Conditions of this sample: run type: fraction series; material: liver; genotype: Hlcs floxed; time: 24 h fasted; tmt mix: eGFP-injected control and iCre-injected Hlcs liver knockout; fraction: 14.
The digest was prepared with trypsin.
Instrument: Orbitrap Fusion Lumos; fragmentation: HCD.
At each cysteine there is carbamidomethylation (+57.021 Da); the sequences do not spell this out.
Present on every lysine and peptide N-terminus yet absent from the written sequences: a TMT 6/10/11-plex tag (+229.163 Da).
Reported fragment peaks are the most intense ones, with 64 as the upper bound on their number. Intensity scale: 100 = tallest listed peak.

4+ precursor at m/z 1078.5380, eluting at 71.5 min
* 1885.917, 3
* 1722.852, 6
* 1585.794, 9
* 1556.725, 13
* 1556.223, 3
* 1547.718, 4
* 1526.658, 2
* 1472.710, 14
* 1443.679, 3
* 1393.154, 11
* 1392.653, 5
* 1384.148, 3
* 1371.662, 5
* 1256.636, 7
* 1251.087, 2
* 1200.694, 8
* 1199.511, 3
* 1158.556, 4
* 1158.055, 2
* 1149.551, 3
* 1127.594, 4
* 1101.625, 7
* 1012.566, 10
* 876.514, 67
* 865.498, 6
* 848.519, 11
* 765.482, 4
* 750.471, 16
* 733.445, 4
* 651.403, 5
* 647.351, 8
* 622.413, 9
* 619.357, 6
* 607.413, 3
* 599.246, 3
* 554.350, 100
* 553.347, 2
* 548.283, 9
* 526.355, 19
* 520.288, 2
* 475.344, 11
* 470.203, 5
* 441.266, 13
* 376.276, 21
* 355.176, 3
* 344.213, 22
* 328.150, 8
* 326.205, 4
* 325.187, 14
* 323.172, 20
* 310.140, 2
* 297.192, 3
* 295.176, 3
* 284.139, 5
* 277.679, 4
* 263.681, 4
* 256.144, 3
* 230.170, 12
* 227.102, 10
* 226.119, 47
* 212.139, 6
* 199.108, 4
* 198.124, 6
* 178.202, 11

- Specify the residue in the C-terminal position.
  K (lysine).

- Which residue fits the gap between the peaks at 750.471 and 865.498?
  Difference 115.027, in line with aspartate (D) (residue mass 115.027).

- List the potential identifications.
  #1 NPLPPQPQVPETPWADEGGSVYHLTDEDFDQFVK, very strong, 99%

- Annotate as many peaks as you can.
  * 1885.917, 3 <y13>
* 1722.852, 6 <y12>
* 1585.794, 9 <y11>
* 1556.725, 13 <?>
* 1556.223, 3 <y25^2>
* 1547.718, 4 <y25-NH3^2>
* 1526.658, 2 <?>
* 1472.710, 14 <y10>
* 1443.679, 3 <?>
* 1393.154, 11 <y22^2 M+1>
* 1392.653, 5 <y22^2>
* 1384.148, 3 <y22-NH3^2>
* 1371.662, 5 <y9>
* 1256.636, 7 <y8>
* 1251.087, 2 <y20^2>
* 1200.694, 8 <b9>
* 1199.511, 3 <?>
* 1158.556, 4 <y18^2 M+1>
* 1158.055, 2 <y18^2>
* 1149.551, 3 <y18-NH3^2>
* 1127.594, 4 <y7>
* 1101.625, 7 <b8>
* 1012.566, 10 <y6>
* 876.514, 67 <b6>
* 865.498, 6 <y5>
* 848.519, 11 <a6>
* 765.482, 4 <?>
* 750.471, 16 <y4>
* 733.445, 4 <y4-NH3>
* 651.403, 5 <b4>
* 647.351, 8 <internal-PPQPQV>
* 622.413, 9 <y3>
* 619.357, 6 <?>
* 607.413, 3 <?>
* 599.246, 3 <internal-PWADE>
* 554.350, 100 <b3>
* 553.347, 2 <?>
* 548.283, 9 <internal-PPQPQ>
* 526.355, 19 <a3>
* 520.288, 2 <?>
* 475.344, 11 <y2>
* 470.203, 5 <internal-PWAD>
* 441.266, 13 <b2>
* 376.276, 21 <y1>
* 355.176, 3 <internal-PWA>
* 344.213, 22 <b1>
* 328.150, 8 <internal-PET>
* 326.205, 4 <?>
* 325.187, 14 <internal-PQV>
* 323.172, 20 <internal-PPQ>
* 310.140, 2 <internal-PET-H2O>
* 297.192, 3 <?>
* 295.176, 3 <?>
* 284.139, 5 <internal-PW>
* 277.679, 4 <?>
* 263.681, 4 <?>
* 256.144, 3 <internal-PW-CO>
* 230.170, 12 <whole tag>
* 227.102, 10 <internal-PE>
* 226.119, 47 <internal-PQ>
* 212.139, 6 <?>
* 199.108, 4 <internal-TP>
* 198.124, 6 <internal-PQ-CO>
* 178.202, 11 <?>

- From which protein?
  Protein disulfide-isomerase A5 (Pdia5, Q921X9), residues 256 to 289.

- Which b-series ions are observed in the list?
  b1, b2, b3, b4, b6, b8 and b9.

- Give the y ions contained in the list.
  y1, y2, y3, y4, y5, y6, y7, y8, y9, y10, y11, y12, y13, y18, y20, y22 and y25.